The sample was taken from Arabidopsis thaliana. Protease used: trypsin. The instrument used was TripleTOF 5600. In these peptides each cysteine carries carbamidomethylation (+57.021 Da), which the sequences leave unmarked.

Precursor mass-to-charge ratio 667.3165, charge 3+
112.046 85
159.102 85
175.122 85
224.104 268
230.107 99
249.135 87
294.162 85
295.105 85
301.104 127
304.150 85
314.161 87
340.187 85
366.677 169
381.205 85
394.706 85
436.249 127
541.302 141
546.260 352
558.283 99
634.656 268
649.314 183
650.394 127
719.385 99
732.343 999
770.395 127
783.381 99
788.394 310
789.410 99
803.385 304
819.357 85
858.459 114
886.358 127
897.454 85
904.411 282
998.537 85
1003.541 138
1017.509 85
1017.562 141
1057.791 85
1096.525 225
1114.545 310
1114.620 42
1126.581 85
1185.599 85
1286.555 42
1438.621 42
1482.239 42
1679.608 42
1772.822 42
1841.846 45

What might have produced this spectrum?
S(+79.97)PGLVGHSAPLTAWNQER (confident, 99%)

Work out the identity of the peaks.
732.343,y5
546.260,y4
788.394,b9-H3PO4
1114.545,y9
803.385,y6
904.411,y7
224.104,b3-H3PO4
634.656,p-H3PO4³⁺
1096.525,b11
366.677,y5²⁺
436.249,b5-H3PO4
886.358,b9
783.381,y14²⁺
789.410,b9-H3PO4 isotope
175.122,y1
304.150,y2
394.706,b9-H3PO4²⁺
998.537,b11-H3PO4
1017.509,y8
1185.599,y10